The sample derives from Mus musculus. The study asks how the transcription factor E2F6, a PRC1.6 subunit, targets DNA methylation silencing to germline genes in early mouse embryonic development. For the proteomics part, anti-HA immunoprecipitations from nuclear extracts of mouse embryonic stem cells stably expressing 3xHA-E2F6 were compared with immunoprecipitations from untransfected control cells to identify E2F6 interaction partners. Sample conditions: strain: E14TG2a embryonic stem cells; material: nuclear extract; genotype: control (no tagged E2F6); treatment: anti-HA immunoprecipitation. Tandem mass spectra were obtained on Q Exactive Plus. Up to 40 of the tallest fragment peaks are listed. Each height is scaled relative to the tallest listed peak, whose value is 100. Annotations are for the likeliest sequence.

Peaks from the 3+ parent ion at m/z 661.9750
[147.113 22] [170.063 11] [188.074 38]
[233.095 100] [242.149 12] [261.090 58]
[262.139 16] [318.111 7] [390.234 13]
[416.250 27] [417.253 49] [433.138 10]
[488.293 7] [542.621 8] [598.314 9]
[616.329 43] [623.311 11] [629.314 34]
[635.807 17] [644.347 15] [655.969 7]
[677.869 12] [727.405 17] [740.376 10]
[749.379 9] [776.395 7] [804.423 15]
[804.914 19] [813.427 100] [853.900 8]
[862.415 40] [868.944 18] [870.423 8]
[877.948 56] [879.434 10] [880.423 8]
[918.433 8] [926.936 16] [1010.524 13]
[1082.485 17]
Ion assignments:
  147.113 y1
  262.139 y2
  390.234 y3
  616.329 y5
  1082.485 y8
  776.395 y12 2+
  862.415 y14 2+
  926.936 y15 2+
  261.090 b2
  318.111 b3
  433.138 b4
  598.314 y5-H2O
  677.869 y11-H3PO4 2+
  727.405 y12-H3PO4 2+
  813.427 y14-H3PO4 2+
  853.900 y14-NH3 2+
  877.948 y15-H3PO4 2+
  635.807 b11-H3PO4 2+
  870.423 b15-H3PO4 2+
  233.095 a2
  629.314 precursor-H3PO4 3+
  655.969 precursor-H2O 3+
Match: MEGDVEKLERT[Phospho]PEKDK
Reliability: 99%
Modified residues: phosphorylation on T11
Elemental formula: C79H135N22O33PS
Theoretical neutral mass: 1982.9020 Da
Intensity explained: 68%
Organism: Mus musculus
Residues whose order the peaks leave open: V5-L8, E9-T11, P12-E13